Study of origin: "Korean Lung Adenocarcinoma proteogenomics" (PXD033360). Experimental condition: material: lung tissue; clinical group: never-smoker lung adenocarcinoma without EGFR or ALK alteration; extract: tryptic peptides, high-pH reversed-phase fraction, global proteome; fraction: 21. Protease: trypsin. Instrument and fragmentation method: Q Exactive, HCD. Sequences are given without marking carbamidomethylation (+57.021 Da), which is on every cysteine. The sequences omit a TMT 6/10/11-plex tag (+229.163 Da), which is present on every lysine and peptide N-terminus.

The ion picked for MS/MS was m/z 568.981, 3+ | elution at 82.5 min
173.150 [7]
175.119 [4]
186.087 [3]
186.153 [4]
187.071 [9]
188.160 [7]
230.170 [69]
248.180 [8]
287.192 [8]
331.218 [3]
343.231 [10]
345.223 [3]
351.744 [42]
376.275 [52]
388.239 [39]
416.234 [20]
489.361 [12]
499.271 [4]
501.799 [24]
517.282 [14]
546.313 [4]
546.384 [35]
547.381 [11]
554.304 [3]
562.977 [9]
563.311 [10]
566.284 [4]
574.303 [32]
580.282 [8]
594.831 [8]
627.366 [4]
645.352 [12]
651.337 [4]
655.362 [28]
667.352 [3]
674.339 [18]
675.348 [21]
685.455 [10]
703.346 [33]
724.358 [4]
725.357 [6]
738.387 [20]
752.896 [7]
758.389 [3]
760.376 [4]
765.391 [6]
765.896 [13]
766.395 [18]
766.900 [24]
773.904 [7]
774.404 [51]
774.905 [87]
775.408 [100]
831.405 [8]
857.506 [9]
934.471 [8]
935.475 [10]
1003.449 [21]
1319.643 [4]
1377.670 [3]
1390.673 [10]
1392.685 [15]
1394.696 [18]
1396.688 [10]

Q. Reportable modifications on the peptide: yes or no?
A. No, none to report.

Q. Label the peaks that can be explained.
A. 376.275 y1 +K | 489.361 y2 +I | 546.384 y3 +G | 351.744 y4^2 +R | 501.799 y7^2 +QGD | 594.831 y9^2 +GE | 645.352 y10^2 +T | 287.192 b1 +G | 416.234 b2 +E | 517.282 b3 +T | 574.303 b4 +G | 703.346 b5 +E | 831.405 b6 +Q | 1003.449 b8 +GD | 580.282 b9^2 +R | 685.455 y4-17 | 343.231 y4-17^2 | 857.506 y6-17 | 499.271 b3-18 | 388.239 a2 | 675.348 a5 | 562.977 precursor-18^3 | 563.311 precursor-17^3 | 230.170 intact tag

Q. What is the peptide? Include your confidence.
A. GETGEQGDRGIK
Reliability: firm

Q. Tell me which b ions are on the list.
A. b1, b2, b3, b4, b5, b6, b8 and b9.